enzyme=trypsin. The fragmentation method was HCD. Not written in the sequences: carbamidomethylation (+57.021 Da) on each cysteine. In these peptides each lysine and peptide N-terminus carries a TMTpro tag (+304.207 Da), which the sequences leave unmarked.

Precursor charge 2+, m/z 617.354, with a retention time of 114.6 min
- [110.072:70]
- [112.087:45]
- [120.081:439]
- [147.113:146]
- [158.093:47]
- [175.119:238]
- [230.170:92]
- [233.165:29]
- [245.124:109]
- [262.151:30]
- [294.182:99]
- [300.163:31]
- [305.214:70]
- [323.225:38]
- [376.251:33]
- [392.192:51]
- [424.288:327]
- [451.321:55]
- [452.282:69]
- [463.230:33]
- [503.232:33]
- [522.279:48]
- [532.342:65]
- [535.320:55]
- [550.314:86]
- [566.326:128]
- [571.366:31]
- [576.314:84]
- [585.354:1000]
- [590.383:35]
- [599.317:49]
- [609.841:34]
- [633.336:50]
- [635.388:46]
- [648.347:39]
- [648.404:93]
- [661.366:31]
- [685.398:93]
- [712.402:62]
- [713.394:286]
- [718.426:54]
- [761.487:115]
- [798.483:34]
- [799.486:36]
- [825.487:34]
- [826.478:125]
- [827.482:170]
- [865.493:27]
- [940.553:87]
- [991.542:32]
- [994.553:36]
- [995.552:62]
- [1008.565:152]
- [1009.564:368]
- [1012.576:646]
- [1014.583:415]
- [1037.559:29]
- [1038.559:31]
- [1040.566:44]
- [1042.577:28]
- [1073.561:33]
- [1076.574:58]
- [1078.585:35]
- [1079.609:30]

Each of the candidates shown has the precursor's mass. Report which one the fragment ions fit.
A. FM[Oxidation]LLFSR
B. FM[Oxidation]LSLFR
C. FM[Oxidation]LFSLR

FM[Oxidation]LLFSR, labeled A.

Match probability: 0.99
Fragment ions: {"immonium R-NH3": 112.09, "immonium F": 120.08, "y1-NH3": 158.09, "y1": 175.12, "y2-NH3": 245.12, "y2": 262.15, "intact tag": 305.21, "y3-NH3": 392.19, "a1": 424.29, "b1": 452.28, "b2-CH4SO": 535.32, "parent-CH4SO 2+": 585.35, "b2": 599.32, "y5": 635.39, "b3-CH4SO": 648.40, "b3": 712.40, "y6-CH4SO": 718.43, "b4-CH4SO": 761.49, "b4": 825.49}